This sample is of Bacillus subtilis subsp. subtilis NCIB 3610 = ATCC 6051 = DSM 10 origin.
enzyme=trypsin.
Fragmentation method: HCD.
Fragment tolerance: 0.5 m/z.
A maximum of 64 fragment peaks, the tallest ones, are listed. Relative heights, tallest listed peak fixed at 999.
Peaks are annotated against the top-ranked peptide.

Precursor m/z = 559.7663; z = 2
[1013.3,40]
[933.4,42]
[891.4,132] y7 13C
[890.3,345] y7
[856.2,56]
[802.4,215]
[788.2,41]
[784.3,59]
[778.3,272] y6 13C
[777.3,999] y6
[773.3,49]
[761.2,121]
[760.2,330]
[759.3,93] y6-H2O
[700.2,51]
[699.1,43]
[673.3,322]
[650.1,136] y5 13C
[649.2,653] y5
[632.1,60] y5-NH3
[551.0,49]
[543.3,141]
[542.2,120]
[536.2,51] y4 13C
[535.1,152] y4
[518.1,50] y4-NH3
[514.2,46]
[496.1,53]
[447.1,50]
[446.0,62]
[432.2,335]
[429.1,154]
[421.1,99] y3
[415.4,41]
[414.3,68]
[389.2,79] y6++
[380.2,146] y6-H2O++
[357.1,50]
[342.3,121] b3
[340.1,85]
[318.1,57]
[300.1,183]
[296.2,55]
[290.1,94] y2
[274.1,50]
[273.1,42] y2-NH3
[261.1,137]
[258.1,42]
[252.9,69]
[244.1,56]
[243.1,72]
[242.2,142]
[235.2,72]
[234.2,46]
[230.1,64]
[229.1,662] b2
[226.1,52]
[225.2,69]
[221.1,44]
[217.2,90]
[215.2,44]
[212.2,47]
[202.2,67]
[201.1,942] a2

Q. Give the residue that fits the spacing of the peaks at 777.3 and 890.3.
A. The residue mass of leucine or isoleucine (L/I) is 113.1, which matches the gap of 113.0.

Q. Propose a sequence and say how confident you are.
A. {"DLIQNNMDR": "99%"}

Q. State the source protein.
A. Putative tRNA (cytidine(34)-2'-O)-methyltransferase (cspR, O31590), residues 116 to 124.